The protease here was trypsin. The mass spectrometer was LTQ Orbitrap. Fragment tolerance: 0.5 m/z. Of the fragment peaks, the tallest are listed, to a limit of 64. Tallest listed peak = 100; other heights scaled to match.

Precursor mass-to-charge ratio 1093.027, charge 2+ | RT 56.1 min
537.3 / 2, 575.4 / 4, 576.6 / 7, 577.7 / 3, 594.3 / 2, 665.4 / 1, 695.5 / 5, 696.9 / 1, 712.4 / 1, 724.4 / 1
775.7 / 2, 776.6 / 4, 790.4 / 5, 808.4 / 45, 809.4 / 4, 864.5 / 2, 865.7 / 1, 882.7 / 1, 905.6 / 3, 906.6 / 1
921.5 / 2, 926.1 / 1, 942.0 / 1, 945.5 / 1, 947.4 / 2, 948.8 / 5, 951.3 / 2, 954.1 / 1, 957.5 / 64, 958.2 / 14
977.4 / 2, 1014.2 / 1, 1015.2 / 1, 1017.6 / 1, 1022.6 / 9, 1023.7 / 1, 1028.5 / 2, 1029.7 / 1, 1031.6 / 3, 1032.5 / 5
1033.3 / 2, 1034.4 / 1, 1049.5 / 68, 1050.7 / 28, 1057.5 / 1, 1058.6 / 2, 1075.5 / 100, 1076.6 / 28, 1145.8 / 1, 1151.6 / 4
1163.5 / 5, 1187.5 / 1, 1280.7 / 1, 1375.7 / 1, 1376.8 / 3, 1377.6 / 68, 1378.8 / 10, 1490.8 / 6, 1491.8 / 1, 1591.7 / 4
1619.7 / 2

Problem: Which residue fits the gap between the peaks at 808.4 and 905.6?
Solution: Between the peaks lies a gap of 97.2, matching proline (P), for which the residue mass is 97.1.

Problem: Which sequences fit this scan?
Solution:
#1 VGDPPQTLPEEPMEVQGAER[Label:13C(6)] - 99%

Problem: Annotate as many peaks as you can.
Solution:
- 695.5: b7
- 790.4: b8-18
- 808.4: b8
- 809.4: b8 iso1
- 905.6: b9
- 906.6: b9 iso1
- 957.5: y17(2+)
- 1022.6: y9
- 1023.7: y9 iso1
- 1151.6: y10
- 1163.5: b11
- 1377.6: y12
- 1378.8: y12 iso1
- 1490.8: y13
- 1491.8: y13 iso1
- 1619.7: b15